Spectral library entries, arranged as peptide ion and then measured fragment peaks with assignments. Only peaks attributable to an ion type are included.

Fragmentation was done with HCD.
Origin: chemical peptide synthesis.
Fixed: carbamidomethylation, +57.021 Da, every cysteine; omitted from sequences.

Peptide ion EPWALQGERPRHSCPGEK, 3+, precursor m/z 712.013
110.0706; 6 [immonium H] | 129.1024; 29 [y1-H2O] | 130.0864; 15 [y1-NH3] | 147.1127; 22 [y1]
159.0917; 32 [immonium W] | 199.1077; 10 [a2] | 209.0920; 11 [b2-H2O] | 258.1439; 5 [y2-H2O]
276.1555; 4 [y2] | 284.1237; 3 [internal PGE] | 333.1728; 3 [y3] | 395.1714; 39 [b3-H2O]
412.2220; 4 [y4-H2O] | 430.2282; 14 [y4] | 466.2090; 18 [b4-H2O] | 534.2606; 3 [b9 2+]
574.6237; 3 [y15 3+] | 579.2938; 3 [b5-H2O] | 612.3009; 8 [y10 2+] | 636.6453; 11 [y16 3+]
652.3357; 5 [b11-NH3 2+] | 668.3266; 3 [y11-NH3 2+] | 668.9985; 18 [y17 3+] | 669.3351; 25 [y17 3+ isotope]
696.8245; 12 [y12-NH3 2+] | 705.3322; 18 [y12 2+] | 706.0094; 100 [prec-H2O 3+] | 760.3581; 5 [y13-H2O 2+]
760.8514; 15 [y13-NH3 2+] | 769.3677; 25 [y13 2+] | 796.3483; 3 [y7-H2O] | 814.3458; 4 [y7]
817.3981; 14 [y14-NH3 2+] | 825.9124; 36 [y14 2+] | 843.8937; 14 [b14-H2O 2+] | 852.4182; 9 [y15-H2O 2+]
852.9156; 16 [b14 2+] | 861.4276; 45 [y15 2+] | 920.9363; 17 [b16-H2O 2+] | 921.4307; 23 [b16-NH3 2+]
929.9326; 5 [b16 2+] | 945.4521; 4 [y16-H2O 2+] | 945.9482; 12 [y16-NH3 2+] | 954.4697; 41 [y16 2+]
985.4536; 32 [b17-H2O 2+] | 994.4589; 14 [b17 2+] | 1002.9933; 3 [y17 2+]
Conf.: 0.99